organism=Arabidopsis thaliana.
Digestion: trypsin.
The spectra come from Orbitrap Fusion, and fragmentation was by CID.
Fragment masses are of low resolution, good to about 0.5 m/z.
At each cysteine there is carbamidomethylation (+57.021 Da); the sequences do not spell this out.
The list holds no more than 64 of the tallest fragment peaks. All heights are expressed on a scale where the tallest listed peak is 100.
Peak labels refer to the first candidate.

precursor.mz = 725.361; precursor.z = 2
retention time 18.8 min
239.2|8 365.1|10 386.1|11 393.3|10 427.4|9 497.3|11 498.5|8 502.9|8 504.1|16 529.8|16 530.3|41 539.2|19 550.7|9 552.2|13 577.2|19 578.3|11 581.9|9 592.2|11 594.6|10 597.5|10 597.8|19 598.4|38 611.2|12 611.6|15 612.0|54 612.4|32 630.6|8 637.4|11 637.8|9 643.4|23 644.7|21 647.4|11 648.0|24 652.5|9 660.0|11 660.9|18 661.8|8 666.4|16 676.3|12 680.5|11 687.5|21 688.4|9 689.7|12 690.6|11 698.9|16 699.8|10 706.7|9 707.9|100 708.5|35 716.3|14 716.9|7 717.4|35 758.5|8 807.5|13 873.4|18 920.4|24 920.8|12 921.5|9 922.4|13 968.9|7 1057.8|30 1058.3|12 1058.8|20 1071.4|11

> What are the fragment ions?
577.2,y5
920.4,y8
597.8,y10^2
647.4,y11^2
393.3,b4
530.3,b5
643.4,b6
758.5,b7
873.4,b8
239.2,b3-17
716.3,prec-18^2

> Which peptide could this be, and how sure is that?
VGVHHLDDSQQSK
Assignment confidence: 99%

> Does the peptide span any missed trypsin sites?
None present.

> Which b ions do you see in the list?
b4, b5, b6, b7 and b8.

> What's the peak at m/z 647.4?
At m/z 647.4: y11^2, corresponding to the last 11 residues (VHHLDDSQQSK), charge 2+.